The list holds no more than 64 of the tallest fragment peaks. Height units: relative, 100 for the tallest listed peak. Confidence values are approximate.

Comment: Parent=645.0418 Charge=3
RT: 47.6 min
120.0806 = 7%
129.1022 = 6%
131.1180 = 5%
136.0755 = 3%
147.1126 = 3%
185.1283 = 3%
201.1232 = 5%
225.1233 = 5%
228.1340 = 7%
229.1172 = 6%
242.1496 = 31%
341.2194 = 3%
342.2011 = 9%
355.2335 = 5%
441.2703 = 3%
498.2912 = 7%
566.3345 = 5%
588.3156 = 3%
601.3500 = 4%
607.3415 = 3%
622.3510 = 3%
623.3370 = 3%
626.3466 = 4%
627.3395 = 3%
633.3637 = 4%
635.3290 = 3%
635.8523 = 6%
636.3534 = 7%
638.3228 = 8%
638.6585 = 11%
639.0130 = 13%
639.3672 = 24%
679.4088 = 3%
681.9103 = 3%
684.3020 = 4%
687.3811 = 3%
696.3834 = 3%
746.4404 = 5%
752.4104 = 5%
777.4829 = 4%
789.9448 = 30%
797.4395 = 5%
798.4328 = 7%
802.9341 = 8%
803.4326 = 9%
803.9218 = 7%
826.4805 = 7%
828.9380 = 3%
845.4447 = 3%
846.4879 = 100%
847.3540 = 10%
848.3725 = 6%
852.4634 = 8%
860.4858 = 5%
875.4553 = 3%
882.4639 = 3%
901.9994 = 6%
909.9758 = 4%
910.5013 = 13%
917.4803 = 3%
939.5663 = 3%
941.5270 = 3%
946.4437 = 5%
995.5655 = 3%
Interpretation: LQLSETNRTLFLLGVTK - 90%
Modifications: none; Theoretical neutral mass: 1932.1044 Da; Backbone bonds with an ion: 5 of 16
Peak identities: 120.0806: imm F, 129.1022: y1-H2O, 147.1126: y1, 201.1232: int(LS), 225.1233: b2-NH3, 242.1496: b2, 355.2335: b3, 639.3672: prec-NH3+++, 681.9103: y12++, 777.4829: y7, 789.9448: y14++, 846.4879: y15++, 901.9994: y16-NH3++

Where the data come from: Recorded for this sample: run type: standard. Peptide fragmentation: HCD. No biological sample was used; the peptides were synthesised.